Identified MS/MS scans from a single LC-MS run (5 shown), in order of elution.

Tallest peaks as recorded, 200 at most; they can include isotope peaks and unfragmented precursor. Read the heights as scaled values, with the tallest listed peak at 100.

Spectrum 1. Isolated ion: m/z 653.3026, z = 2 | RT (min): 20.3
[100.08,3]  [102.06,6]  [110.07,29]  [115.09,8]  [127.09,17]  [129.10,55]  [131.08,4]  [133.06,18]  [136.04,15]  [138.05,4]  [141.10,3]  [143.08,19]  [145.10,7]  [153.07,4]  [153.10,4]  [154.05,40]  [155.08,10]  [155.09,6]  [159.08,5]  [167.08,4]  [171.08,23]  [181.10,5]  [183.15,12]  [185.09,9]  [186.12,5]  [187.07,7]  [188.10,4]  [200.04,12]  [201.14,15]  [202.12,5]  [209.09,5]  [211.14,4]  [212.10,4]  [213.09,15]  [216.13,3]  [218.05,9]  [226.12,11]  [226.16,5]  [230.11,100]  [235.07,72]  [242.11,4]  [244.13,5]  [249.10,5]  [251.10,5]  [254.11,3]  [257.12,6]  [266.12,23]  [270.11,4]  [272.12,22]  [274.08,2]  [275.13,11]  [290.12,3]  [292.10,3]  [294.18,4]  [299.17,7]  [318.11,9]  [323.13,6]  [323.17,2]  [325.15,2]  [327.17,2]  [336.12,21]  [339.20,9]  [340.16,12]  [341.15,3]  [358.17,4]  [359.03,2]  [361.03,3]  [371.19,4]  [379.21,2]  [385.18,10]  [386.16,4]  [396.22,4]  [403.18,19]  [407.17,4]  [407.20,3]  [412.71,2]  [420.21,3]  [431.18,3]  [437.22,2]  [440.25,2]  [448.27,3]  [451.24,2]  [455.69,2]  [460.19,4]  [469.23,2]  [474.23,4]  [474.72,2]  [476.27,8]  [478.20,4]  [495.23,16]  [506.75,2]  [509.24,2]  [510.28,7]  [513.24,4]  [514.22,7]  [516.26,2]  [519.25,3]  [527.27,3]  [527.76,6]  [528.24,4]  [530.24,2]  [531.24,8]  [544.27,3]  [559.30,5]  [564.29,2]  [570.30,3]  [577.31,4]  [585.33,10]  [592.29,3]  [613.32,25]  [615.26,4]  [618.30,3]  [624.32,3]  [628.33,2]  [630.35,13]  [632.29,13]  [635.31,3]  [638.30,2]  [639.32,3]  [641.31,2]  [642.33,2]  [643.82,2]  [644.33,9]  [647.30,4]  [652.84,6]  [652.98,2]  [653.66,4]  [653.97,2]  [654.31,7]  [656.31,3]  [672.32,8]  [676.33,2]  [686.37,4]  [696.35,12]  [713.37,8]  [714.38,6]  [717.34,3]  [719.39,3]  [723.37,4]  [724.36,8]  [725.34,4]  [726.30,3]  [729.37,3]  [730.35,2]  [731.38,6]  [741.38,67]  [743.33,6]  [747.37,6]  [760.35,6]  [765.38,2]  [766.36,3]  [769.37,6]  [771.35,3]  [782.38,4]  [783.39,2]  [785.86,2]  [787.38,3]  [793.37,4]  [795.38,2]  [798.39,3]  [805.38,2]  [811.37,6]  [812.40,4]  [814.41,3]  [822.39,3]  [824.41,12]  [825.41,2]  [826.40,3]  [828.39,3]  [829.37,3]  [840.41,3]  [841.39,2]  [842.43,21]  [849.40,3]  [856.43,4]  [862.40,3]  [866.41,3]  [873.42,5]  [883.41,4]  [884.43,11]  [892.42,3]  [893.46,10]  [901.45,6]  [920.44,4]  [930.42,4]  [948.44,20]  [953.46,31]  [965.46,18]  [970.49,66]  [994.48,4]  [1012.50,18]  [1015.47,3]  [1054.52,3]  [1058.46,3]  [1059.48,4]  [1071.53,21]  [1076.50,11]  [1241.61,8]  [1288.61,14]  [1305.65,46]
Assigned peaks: 133.06 y1, 230.11 y2, 358.17 y3, 495.23 y4, 632.29 y5, 760.35 y6, 437.22 y7^2+, 970.49 y8, 1071.53 y9, 235.07 b2, 336.12 b3, 811.37 b7, 948.44 b8, 474.72 b8^2+, 1076.50 b9, 212.10 y2-H2O, 213.09 y2-NH3, 340.16 y3-H2O, 341.15 y3-NH3, 478.20 y4-NH3, 615.26 y5-NH3, 743.33 y6-NH3, 953.46 y8-NH3, 1054.52 y9-NH3, 527.27 y9-H2O^2+, 527.76 y9-NH3^2+, 171.08 b2-CH4SO, 272.12 b3-CH4SO, 318.11 b3-H2O, 528.24 b5-H2O, 656.31 b6-H2O, 793.37 b7-H2O, 884.43 b8-CH4SO, 930.42 b8-H2O, 1012.50 b9-CH4SO, 530.24 b9-NH3^2+, 783.39 a7, 920.44 a8, 339.20 PIQ internal, 403.18 QHH internal, 440.25 TPIQ internal, 476.27 PIQH internal, 531.24 QHHQ internal, 613.32 PIQHH internal, 741.38 PIQHHQ internal, 110.07 Imm-H
Best hit: SM[+15.9949]TPIQHHQPN
Match confidence: confident
Other possibilities: none
PTMs: oxidation on M2; Formula: C54H84N18O18S; Precursor mass error: -1.9 ppm; Cleavages seen: 9 of 10; From protein: Amelogenin, X isoform (AMELX, Q99217); Position in protein: 108-118; Species: Homo sapiens

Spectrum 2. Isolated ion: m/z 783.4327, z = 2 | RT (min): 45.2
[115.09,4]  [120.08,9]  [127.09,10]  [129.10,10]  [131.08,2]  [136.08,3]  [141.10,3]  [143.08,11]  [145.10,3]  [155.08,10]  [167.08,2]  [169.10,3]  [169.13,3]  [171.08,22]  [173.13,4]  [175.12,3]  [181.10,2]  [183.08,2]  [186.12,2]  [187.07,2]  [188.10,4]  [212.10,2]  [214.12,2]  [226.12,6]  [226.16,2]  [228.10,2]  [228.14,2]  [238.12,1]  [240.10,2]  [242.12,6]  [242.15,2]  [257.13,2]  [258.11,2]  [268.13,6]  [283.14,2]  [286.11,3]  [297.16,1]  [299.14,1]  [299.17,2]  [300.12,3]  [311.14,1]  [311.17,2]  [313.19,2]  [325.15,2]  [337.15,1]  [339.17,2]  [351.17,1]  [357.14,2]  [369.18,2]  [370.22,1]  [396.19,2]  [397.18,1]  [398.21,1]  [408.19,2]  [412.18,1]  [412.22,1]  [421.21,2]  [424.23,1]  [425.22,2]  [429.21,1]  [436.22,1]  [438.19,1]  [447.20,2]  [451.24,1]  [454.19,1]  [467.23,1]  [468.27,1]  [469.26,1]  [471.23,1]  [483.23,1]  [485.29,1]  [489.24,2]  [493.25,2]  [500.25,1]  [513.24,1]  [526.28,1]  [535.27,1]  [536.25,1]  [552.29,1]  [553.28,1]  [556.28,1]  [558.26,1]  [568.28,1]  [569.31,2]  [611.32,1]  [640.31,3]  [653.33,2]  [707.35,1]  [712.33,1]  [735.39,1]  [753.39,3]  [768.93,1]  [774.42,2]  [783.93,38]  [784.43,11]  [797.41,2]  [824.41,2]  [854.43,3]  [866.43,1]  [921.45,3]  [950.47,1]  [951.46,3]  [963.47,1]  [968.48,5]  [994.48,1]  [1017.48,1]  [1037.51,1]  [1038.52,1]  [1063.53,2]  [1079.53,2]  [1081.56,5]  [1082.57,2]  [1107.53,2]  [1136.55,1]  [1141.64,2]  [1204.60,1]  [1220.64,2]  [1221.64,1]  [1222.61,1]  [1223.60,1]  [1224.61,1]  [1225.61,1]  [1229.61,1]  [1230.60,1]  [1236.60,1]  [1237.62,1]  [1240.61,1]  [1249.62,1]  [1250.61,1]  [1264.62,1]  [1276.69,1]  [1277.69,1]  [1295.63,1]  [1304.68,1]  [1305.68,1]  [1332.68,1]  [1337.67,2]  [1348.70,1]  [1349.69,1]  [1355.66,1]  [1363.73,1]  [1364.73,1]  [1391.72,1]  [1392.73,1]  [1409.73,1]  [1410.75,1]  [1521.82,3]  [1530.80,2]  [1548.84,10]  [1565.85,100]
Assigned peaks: 175.12 y1, 425.22 y3, 553.28 y4, 640.31 y5, 753.39 y6, 854.43 y7, 968.48 y8, 1081.56 y9, 485.29 b4, 1141.64 b10, 1304.68 b11, 1391.72 b12, 408.19 y3-NH3, 535.27 y4-H2O, 536.25 y4-NH3, 735.39 y6-H2O, 950.47 y8-H2O, 951.46 y8-NH3, 1220.64 y10-NH3, 1348.70 y11-NH3, 311.17 b3-H2O, 468.27 b4-NH3, 173.13 a2, 774.42 prec-H2O^2+, 1565.85 prec, 136.08 Imm-Y, 1082.57 y9 M+1, 1221.64 y10-NH3 M+1, 1305.68 b11 M+1, 1349.69 y11-NH3 M+1, 1392.73 b12 M+1
Best hit: SLQRLNTLSQYSR
Match confidence: probable
Other possibilities: none
PTMs: none; Formula: C66H112N22O22; Precursor mass error: +11.9 ppm; Cleavages seen: 9 of 12; From protein: Ameloblastin (AMBN, Q9NP70); Position in protein: 52-64; Species: Homo sapiens

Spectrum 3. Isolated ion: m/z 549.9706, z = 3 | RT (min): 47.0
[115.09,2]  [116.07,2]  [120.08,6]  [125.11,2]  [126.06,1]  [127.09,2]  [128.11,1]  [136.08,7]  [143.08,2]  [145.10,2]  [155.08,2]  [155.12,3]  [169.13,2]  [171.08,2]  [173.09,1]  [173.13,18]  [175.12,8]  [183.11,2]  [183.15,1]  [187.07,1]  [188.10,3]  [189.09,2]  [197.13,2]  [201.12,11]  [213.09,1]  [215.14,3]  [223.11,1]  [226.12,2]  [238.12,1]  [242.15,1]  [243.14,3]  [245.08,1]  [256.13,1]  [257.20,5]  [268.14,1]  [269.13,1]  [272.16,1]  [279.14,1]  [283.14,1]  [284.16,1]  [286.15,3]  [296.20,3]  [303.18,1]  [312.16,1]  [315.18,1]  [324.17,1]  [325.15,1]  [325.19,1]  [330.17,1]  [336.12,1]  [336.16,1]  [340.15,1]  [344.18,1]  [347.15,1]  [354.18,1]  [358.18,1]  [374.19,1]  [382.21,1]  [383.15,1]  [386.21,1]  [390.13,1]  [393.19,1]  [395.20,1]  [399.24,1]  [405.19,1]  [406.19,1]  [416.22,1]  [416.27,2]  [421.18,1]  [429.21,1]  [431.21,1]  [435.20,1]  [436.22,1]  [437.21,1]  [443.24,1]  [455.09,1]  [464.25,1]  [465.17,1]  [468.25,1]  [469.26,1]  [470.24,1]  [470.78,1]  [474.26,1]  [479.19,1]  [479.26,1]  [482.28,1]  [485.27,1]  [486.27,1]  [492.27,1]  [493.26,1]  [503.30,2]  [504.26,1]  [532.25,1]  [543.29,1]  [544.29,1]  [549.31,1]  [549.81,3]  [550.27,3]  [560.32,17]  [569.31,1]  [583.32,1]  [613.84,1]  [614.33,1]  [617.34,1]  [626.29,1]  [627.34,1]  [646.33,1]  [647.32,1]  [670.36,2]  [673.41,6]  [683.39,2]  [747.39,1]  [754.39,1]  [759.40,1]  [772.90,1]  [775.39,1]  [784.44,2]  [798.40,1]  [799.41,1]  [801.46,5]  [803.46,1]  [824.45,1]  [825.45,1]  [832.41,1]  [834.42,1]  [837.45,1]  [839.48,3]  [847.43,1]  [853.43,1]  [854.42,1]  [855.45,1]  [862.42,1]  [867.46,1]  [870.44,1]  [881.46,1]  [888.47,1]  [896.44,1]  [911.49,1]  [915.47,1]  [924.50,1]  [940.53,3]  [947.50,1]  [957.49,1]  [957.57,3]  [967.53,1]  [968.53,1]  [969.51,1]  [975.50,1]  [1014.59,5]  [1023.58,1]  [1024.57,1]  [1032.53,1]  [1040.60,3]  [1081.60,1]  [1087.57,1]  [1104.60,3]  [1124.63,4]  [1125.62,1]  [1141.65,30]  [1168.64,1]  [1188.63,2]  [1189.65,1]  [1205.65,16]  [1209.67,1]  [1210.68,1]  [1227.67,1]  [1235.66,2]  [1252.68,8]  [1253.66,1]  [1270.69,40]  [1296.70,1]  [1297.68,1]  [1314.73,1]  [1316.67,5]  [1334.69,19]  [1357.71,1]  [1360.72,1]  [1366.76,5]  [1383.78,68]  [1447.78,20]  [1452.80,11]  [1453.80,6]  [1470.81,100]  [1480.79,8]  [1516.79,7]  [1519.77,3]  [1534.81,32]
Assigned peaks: 175.12 y1, 303.18 y2, 416.27 y3, 503.30 y4, 560.32 y5, 673.41 y6, 801.46 y7, 957.57 y8, 1104.60 y9, 1205.65 y10, 1334.69 y11, 1447.78 y12, 1534.81 y13, 201.12 b2, 847.43 b7, 975.50 b8, 286.15 y2-NH3, 399.24 y3-NH3, 543.29 y5-NH3, 784.44 y7-NH3, 940.53 y8-NH3, 470.78 y8-NH3^2+, 1040.60 y9-CH4SO, 1087.57 y9-NH3, 1141.65 y10-CH4SO, 1188.63 y10-NH3, 1270.69 y11-CH4SO, 1316.67 y11-H2O, 1383.78 y12-CH4SO, 1470.81 y13-CH4SO, 1516.79 y13-H2O, 759.40 y13-NH3^2+, 183.11 b2-H2O, 296.20 b3-H2O, 957.49 b8-H2O, 1081.60 b10-CH4SO, 1168.64 b11-CH4SO, 173.13 a2, 824.45 prec^2+, 312.16 SLE-H2O internal, 330.17 SLE internal, 344.18 LET internal, 386.21 QLGS internal, 405.19 TM[+15.9949]R internal, 544.29 y5-NH3 M+1
Best hit: LSLETM[+15.9949]RQLGSLQR
Match confidence: probable
Other possibilities: none
PTMs: oxidation on M6; Formula: C68H122N22O23S; Precursor mass error: +7.6 ppm; Cleavages seen: 13 of 13; From protein: Ameloblastin (AMBN, Q9NP70); Position in protein: 42-55; Species: Homo sapiens

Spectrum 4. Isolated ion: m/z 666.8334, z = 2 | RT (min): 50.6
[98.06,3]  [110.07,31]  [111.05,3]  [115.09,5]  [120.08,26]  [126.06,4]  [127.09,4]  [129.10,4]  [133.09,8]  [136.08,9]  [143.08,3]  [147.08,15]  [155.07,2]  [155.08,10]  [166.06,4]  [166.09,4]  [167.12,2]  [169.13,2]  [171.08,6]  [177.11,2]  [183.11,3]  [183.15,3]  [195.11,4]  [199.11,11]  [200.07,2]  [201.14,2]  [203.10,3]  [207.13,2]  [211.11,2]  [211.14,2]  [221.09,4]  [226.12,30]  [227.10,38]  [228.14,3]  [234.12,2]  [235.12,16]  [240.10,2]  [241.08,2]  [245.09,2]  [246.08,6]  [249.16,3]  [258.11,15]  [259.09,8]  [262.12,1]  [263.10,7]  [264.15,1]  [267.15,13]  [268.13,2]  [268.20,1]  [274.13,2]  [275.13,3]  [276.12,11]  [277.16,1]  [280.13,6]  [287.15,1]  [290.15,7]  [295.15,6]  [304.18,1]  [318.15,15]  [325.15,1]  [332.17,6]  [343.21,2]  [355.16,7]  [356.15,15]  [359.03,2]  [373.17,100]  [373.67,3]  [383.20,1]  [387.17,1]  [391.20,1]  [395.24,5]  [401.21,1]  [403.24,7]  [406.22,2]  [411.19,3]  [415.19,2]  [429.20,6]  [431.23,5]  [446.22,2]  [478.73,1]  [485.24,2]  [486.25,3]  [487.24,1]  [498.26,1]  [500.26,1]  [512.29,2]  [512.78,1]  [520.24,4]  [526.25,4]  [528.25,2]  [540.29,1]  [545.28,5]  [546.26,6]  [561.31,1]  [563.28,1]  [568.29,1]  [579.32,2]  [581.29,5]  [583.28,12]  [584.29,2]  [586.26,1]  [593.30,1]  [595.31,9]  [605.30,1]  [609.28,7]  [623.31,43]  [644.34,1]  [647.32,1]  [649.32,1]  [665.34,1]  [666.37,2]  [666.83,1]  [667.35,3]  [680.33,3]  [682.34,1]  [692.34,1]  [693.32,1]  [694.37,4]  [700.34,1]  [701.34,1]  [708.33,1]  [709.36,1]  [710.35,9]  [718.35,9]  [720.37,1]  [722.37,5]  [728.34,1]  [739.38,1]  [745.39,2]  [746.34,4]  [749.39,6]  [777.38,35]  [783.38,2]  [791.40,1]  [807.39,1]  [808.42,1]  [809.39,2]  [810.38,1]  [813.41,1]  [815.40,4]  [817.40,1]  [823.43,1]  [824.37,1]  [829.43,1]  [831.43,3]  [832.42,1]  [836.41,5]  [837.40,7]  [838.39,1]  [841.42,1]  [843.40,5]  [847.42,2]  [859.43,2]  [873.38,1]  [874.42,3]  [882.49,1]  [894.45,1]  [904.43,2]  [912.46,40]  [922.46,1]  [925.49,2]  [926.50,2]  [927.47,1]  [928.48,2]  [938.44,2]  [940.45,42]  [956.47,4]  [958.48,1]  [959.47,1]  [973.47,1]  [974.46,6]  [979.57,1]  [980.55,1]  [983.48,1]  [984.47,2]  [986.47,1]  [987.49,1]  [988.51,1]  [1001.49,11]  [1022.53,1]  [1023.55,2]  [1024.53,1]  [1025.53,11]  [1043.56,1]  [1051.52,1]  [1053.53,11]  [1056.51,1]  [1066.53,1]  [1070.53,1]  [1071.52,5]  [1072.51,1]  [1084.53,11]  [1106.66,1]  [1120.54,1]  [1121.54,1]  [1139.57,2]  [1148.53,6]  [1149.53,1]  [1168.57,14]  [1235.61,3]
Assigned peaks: 166.09 y1, 280.13 y2, 710.35 y6, 847.42 y7, 904.43 y8, 1001.49 y9, 1235.61 y11, 195.11 b2, 332.17 b3, 486.25 b5, 623.31 b6, 777.38 b8, 940.45 b9, 1053.53 b10, 584.29 b11^2+, 262.12 y2-H2O, 263.10 y2-NH3, 984.47 y9-NH3, 605.30 b6-H2O, 167.12 a2, 304.18 a3, 595.31 a6, 749.39 a8, 912.46 a9, 1025.53 a10, 666.83 prec^2+, 318.15 PGY internal, 391.20 YIN internal, 429.20 HPGH internal, 431.23 PGYI internal, 446.22 PGHPG internal, 526.25 PHPGH internal, 545.28 PGYIN internal, 609.28 PGHPGY internal, 110.07 Imm-H, 120.08 Imm-F, 136.08 Imm-Y
Best hit: PPHPGHPGYINF
Match confidence: probable
Other possibilities: none
PTMs: none; Formula: C64H85N17O15; Precursor mass error: +8.4 ppm; Cleavages seen: 10 of 11

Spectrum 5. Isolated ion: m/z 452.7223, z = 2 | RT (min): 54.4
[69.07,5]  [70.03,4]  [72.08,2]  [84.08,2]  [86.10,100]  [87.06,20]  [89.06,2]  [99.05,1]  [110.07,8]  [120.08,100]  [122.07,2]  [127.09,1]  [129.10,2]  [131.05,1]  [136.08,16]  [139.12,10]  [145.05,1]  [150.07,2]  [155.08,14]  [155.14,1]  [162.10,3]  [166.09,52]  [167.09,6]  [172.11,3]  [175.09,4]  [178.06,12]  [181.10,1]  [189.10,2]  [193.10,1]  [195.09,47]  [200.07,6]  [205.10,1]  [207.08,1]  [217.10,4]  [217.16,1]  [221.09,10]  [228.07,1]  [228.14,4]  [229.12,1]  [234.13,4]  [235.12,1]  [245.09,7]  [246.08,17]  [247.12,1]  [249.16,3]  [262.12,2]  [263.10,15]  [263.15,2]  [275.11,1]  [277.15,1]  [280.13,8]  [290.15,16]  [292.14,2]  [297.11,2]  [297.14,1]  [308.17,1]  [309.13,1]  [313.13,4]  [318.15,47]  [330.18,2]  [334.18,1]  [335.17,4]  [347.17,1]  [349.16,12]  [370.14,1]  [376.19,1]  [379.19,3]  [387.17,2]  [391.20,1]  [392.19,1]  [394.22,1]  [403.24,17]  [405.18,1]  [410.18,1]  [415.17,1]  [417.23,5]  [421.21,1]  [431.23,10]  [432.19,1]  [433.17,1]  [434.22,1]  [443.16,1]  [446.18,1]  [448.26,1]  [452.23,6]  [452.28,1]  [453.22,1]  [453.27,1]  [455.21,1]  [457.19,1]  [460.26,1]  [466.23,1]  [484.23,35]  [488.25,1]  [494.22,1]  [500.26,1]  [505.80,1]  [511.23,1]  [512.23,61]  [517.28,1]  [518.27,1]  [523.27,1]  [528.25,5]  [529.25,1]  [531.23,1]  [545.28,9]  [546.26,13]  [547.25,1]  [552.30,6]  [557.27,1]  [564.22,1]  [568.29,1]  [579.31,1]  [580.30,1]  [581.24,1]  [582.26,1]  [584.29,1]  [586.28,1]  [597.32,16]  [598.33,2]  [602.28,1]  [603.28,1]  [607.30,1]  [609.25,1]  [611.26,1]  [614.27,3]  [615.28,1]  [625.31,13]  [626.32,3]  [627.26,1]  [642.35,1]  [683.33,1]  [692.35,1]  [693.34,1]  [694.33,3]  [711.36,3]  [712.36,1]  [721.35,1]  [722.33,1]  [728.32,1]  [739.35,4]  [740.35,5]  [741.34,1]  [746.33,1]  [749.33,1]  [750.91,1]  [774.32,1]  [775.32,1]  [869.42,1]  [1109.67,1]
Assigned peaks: 166.09 y1, 280.13 y2, 195.09 b2, 292.14 b3, 349.16 b4, 175.09 b4^2+, 512.23 b5, 625.31 b6, 739.35 b7, 262.12 y2-H2O, 263.10 y2-NH3, 376.19 y3-NH3, 494.22 b5-H2O, 607.30 b6-H2O, 721.35 b7-H2O, 722.33 b7-NH3, 167.09 a2, 484.23 a5, 597.32 a6, 711.36 a7, 127.09 PG-CO internal, 155.08 PG internal, 193.10 GY-CO internal, 221.09 GY internal, 228.14 IN internal, 235.12 HP internal, 249.16 YI-CO internal, 277.15 YI internal, 318.15 PGY internal, 334.18 GYI internal, 391.20 YIN internal, 431.23 PGYI internal, 455.21 HPGY internal, 545.28 PGYIN internal, 86.10 Imm-L/I, 87.06 Imm-N, 110.07 Imm-H, 120.08 Imm-F, 136.08 Imm-Y, 712.36 a7 M+1
Best hit: GHPGYINF
Match confidence: confident
Other possibilities: none
PTMs: none; Formula: C43H57N11O11; Precursor mass error: +6.8 ppm; Cleavages seen: 6 of 7

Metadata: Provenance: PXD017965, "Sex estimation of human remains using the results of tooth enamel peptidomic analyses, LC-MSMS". The origin of the sample is Homo sapiens. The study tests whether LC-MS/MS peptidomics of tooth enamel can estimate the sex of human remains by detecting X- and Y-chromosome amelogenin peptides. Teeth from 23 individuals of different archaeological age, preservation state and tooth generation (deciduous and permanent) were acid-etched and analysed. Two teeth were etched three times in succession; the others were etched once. The experiment did not involve protease digestion of the sample. Source instrument: Q Exactive.